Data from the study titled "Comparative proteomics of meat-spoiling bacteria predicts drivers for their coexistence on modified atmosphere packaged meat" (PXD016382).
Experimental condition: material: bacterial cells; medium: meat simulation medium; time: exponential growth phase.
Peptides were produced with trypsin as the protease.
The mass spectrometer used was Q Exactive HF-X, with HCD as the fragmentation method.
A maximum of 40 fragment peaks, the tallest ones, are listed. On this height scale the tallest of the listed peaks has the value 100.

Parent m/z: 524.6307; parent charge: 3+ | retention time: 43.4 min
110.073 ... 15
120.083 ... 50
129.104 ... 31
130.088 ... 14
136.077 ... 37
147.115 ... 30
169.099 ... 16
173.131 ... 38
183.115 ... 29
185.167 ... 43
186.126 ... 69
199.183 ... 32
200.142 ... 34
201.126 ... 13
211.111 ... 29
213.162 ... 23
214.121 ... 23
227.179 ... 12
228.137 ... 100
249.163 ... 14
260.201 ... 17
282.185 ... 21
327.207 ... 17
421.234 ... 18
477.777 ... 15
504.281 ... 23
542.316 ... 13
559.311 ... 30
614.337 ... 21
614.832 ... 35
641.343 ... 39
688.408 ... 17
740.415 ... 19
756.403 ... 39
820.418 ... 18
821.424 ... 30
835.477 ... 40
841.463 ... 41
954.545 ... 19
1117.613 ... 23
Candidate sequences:
- LNVQYLTVHAAGGTK [99%]
Molecular formula: C70H114N20O21 | Calculated mass: 1570.8467 Da | Intensity explained: 66% | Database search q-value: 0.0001
Interpreted peaks: 147.12 [y1], 504.28 [y6], 641.34 [y7], 740.42 [y8], 841.46 [y9], 421.23 [y9++], 954.55 [y10], 477.78 [y10++], 1117.61 [y11], 559.31 [y11++], 228.14 [b2], 327.21 [b3], 129.10 [y1-H2O], 130.09 [y1-NH3], 614.34 [y12-H2O++], 614.83 [y12-NH3++], 211.11 [b2-NH3], 200.14 [a2], 173.13 [int(TV-CO)], 183.12 [int(TV-H2O)], 186.13 [int(NV-CO)], 201.13 [int(TV)], 214.12 [int(NV)], 110.07 [imm(H)], 136.08 [imm(Y)]